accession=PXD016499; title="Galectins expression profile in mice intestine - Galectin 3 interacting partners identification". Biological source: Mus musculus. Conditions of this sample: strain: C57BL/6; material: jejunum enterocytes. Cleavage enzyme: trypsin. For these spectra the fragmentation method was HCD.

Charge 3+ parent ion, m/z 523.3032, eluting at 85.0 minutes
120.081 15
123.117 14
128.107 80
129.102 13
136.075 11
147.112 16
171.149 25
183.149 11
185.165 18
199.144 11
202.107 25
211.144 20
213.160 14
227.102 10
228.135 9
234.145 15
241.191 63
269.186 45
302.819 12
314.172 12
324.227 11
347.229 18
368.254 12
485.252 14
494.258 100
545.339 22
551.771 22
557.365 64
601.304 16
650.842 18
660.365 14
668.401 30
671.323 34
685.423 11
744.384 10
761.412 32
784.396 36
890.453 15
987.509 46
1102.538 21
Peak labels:
129.10 y1-H2O+
147.11 y1+
234.15 y2+
324.23 internal-PII
347.23 y3+
557.37 y5+
668.40 y6-NH3+
671.32 b5+
685.42 y6+
Match: (ac)-KELEEIVQPIISK
Reliability: about even
Observed mass: 1566.888 Da